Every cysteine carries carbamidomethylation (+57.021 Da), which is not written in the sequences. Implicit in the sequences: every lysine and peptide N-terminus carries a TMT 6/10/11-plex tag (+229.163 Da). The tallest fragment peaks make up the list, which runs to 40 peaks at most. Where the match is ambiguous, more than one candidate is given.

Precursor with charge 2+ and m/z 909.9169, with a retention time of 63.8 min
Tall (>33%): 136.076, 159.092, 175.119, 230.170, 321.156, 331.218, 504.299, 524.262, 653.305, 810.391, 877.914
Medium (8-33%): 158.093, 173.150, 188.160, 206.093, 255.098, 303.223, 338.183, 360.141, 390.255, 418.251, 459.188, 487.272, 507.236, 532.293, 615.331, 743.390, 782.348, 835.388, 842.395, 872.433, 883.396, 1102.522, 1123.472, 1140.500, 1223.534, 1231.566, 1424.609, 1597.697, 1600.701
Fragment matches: [(136.076, "immonium Y"), (158.093, "y1-NH3"), (159.092, "immonium W"), (175.119, "y1"), (230.170, "tag ion"), (303.223, "a1"), (321.156, "y2-NH3"), (331.218, "b1"), (338.183, "y2"), (360.141, "internal ETE"), (390.255, "a2"), (418.251, "b2"), (504.299, "a3"), (507.236, "y3-NH3"), (524.262, "y3"), (532.293, "b3"), (615.331, "b4-CH4SO"), (653.305, "y4"), (743.390, "b5-CH4SO"), (782.348, "y5"), (872.433, "b6-CH4SO"), (877.914, "p-CH4SO^2"), (883.396, "y6"), (1102.522, "b8-CH4SO"), (1123.472, "y8-NH3"), (1140.500, "y8"), (1223.534, "y9-CH4SO"), (1231.566, "b9-CH4SO"), (1424.609, "y11-CH4SO")]
Peptide call: TSNM(ox)QETEEWYR
Confidence: 99%
Alternative assignments: none found
Mods: oxidation on M4
Formula: C74[13C]4H116N19[15N]O28S
Precursor error: +5.5 ppm
Explained intensity: 76%
Backbone bonds with an ion: 10 of 11
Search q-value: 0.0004
Protein: Glial fibrillary acidic protein (Gfap, P03995)
Species: Mus musculus
Neutral mass: 1817.819 Da
Residues whose order the peaks leave open: Q5-E6

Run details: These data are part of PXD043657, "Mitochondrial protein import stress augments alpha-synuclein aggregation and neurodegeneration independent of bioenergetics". organism=Mus musculus. Triton X-100 insoluble spinal cord fraction, EasyPep trypsin/Lys-C digestion, TMT labelling, pooled, high-pH reversed-phase fractionation into 8 fractions, 135 min nanoLC gradient, Orbitrap Fusion Lumos, MS2 at 50k resolution. Sample conditions: material: spinal cord, Triton X-100 insoluble fraction; extract: 0.5% Triton X-100 insoluble fraction. The digestion used trypsin. Mass spectrometer used: Orbitrap Fusion Lumos.